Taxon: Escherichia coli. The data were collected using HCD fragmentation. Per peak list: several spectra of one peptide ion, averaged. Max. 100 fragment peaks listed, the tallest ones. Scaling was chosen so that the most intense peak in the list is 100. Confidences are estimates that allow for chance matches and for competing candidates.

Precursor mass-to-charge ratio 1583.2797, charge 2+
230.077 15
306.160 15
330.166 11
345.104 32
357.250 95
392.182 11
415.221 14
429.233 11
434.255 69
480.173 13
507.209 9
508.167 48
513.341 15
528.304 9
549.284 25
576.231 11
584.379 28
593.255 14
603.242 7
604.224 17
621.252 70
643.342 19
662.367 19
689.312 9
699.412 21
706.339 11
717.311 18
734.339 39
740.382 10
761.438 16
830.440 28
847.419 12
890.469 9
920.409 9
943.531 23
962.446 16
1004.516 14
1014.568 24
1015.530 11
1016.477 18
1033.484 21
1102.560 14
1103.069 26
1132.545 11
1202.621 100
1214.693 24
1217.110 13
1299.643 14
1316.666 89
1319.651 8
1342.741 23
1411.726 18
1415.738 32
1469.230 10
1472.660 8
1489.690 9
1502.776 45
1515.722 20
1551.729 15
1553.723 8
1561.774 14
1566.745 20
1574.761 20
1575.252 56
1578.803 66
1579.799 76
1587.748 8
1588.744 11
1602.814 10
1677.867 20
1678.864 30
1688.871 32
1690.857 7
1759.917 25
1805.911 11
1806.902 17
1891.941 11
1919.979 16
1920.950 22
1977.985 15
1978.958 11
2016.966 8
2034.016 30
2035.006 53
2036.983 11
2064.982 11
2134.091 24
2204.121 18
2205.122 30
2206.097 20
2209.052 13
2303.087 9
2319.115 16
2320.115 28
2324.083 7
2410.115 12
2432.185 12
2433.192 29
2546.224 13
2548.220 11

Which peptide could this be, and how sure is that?
NDDYLILDAVNNQVYVNPTNEVIDKMR
ID confidence: secure, 99%
Other candidates: none in contention

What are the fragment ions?
306.160: y2 | 434.255: y3 | 549.284: y4 | 662.367: y5 | 761.438: y6 | 890.469: y7 | 1004.516: y8 | 1202.621: y10 | 1316.666: y11 | 1415.738: y12 | 1578.803: y13 | 1677.867: y14 | 1805.911: y15 | 1919.979: y16 | 2034.016: y17 | 2204.121: y19 | 1102.560: y19^2 | 2319.115: y20 | 2432.185: y21 | 230.077: b2 | 345.104: b3 | 508.167: b4 | 621.252: b5 | 734.339: b6 | 847.419: b7 | 962.446: b8 | 1033.484: b9 | 1132.545: b10 | 1587.748: b14 | 1299.643: y11-NH3 | 1561.774: y13-NH3 | 830.440: y14-H2O^2 | 2016.966: y17-NH3 | 603.242: b5-H2O | 604.224: b5-NH3 | 717.311: b6-NH3 | 480.173: a4 | 593.255: a5 | 706.339: a6 | 1574.761: p-NH3^2 | 392.182: int. DYL | 507.209: int. DDYL | 1103.069: y19^2+i | 1575.252: p-NH3^2+i | 1579.799: y13+i | 1588.744: b14+i | 1678.864: y14+i | 1806.902: y15+i | 2035.006: y17+i | 2205.122: y19+i | 2206.097: y19+2i | 2320.115: y20+i | 2433.192: y21+i

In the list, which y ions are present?
y2, y3, y4, y5, y6, y7, y8, y10, y11, y12, y13, y14, y15, y16, y17, y19, y20 and y21.

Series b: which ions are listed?
b2, b3, b4, b5, b6, b7, b8, b9, b10 and b14.

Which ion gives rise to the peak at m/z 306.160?
The signal at m/z 306.160 corresponds to y2, namely the last 2 residues (MR), charge 1+.

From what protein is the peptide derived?
Phosphoenolpyruvate-protein phosphotransferase (ptsI, P08839), residues 214 to 240.